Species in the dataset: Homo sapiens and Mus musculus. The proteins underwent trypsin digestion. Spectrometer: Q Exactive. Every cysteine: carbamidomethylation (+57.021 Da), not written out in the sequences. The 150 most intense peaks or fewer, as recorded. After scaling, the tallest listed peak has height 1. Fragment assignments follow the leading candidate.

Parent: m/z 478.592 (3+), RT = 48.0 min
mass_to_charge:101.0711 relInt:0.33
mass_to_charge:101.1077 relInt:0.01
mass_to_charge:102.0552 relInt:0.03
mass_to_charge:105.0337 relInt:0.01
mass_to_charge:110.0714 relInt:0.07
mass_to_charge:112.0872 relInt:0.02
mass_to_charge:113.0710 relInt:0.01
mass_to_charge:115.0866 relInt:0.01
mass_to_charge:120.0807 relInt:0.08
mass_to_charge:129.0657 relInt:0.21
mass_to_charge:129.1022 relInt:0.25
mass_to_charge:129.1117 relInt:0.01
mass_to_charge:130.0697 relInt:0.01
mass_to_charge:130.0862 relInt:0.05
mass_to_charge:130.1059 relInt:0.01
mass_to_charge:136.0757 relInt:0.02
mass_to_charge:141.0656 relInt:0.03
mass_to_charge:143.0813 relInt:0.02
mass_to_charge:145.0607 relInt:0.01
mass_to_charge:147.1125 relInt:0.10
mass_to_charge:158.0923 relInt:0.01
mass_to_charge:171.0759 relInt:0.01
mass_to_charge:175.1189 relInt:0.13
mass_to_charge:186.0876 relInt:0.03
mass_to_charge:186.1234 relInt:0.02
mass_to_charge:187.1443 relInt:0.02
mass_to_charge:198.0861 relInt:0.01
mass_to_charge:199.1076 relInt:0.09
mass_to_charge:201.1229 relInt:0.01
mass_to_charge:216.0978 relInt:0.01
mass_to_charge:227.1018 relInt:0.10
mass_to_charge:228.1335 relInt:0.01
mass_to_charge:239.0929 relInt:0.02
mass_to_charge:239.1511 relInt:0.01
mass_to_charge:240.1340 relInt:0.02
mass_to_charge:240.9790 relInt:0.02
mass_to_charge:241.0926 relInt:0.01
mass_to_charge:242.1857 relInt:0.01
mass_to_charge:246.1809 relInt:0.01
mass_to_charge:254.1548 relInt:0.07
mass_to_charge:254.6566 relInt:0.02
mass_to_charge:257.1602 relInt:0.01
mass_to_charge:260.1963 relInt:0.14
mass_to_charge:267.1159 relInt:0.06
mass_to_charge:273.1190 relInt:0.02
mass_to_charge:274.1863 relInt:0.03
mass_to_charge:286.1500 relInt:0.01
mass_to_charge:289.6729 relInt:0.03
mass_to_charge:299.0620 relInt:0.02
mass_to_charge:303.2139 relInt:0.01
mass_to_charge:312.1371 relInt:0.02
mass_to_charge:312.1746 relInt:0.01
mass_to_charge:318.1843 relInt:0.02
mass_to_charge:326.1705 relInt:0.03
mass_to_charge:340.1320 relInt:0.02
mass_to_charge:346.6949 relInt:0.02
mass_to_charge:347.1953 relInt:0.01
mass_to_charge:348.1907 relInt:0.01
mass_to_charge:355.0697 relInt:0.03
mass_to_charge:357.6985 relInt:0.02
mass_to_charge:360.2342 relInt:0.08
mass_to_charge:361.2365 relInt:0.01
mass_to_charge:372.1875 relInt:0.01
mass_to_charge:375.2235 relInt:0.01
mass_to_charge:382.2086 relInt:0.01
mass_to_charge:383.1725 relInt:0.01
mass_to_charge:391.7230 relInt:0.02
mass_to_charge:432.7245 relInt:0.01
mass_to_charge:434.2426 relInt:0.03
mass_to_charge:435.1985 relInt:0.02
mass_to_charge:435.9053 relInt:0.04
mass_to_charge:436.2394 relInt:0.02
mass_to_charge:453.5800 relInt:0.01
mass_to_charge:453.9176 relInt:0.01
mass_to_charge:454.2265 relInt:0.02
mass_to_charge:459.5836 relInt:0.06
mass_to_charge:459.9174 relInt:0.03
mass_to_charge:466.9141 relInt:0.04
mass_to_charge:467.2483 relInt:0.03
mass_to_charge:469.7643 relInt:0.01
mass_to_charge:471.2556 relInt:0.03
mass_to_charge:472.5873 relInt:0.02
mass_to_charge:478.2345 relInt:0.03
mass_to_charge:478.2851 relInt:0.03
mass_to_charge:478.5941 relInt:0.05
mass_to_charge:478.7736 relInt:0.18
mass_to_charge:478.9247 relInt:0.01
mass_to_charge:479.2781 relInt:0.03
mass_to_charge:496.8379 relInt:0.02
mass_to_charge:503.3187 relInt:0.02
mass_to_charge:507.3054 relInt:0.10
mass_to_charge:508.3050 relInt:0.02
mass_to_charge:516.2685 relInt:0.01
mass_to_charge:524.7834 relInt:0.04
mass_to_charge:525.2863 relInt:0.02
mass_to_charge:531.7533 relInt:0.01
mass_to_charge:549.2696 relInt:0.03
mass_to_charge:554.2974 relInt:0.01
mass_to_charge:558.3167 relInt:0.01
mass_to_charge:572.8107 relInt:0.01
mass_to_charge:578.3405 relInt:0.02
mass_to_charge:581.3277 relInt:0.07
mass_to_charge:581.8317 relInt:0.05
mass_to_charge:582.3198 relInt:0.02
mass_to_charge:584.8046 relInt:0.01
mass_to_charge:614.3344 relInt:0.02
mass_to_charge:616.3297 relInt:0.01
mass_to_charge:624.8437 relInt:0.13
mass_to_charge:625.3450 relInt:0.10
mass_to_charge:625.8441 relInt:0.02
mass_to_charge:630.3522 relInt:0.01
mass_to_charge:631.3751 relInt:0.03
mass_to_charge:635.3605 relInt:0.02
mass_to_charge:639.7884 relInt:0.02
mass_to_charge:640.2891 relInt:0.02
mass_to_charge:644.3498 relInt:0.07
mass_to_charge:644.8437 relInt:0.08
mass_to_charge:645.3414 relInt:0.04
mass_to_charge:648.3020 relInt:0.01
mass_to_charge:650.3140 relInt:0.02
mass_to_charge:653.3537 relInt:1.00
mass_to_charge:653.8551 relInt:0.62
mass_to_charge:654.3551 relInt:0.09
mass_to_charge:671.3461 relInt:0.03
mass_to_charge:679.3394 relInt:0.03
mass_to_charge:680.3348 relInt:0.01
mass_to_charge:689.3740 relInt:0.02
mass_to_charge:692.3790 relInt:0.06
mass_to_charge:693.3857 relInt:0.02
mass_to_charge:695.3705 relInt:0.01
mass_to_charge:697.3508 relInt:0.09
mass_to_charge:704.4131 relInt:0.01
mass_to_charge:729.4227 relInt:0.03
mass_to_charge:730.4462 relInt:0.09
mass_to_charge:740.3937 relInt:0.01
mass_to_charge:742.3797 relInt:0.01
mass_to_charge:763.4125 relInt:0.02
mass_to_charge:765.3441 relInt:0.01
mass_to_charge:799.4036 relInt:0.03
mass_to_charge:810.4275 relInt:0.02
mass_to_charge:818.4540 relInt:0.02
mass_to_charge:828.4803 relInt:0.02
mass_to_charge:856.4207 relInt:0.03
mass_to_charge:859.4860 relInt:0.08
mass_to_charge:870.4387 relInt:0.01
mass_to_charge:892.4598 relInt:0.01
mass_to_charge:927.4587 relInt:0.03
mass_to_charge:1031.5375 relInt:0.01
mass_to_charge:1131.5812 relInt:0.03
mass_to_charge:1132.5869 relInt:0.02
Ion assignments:
  175.1189 y1 +R
  303.2139 y2 +K
  360.2342 y3 +G
  507.3054 y4 +F
  254.1548 y4++
  578.3405 y5 +A
  289.6729 y5++
  635.3605 y6 +G
  318.1843 y6++
  692.3790 y7 +G
  346.6949 y7++
  763.4125 y8 +A
  382.2086 y8++
  892.4598 y9 +E
  524.7834 y10++ +R
  581.3277 y11++ +I
  624.8437 y12++ +S
  653.3537 y13++ +G
  435.9053 y13+++
  459.5836 y14+++ +A
  129.0657 b2 +GA
  186.0876 b3 +G
  273.1190 b4 +S
  671.3461 b7 +IRE
  742.3797 b8 +A
  799.4036 b9 +G
  856.4207 b10 +G
  927.4587 b11 +A
  1031.5375 y10-NH3
  516.2685 y10-NH3++
  572.8107 y11-NH3++
  616.3297 y12-NH3++
  644.3498 y13-H2O++
  644.8437 y13-NH3++
  101.0711 a2
  158.0923 a3
  472.5873 p-H2O+++
  478.5941 p+++
  145.0607 int. GS
  186.1234 int. GK
  198.0861 int. AGS-H2O
  201.1229 int. SI
  216.0978 int. AGS
  286.1500 int. RE
  101.1077 imm(K)
  102.0552 imm(E)
  112.0872 imm(R-NH3)
  120.0807 imm(F)
  129.1117 imm(R)
  130.0697 b2 isotope
  254.6566 y4++ isotope
  347.1953 y7++ isotope
  361.2365 y3 isotope
  436.2394 y13+++ isotope
  459.9174 y14+++ isotope
  478.9247 p+++ isotope
  508.3050 y4 isotope
  525.2863 y10++ isotope
  581.8317 y11++ isotope
  625.3450 y12++ isotope
  625.8441 y12++ 2nd isotope
  645.3414 y13-NH3++ isotope
  653.8551 y13++ isotope
  654.3551 y13++ 2nd isotope
  693.3857 y7 isotope
Rank 1: GAGSIREAGGAFGKR
Conf.: very strong
Mods: none | Chemical formula: C60H100N22O19 | Share of listed intensity explained: 61% | Observed mass: 1432.754 Da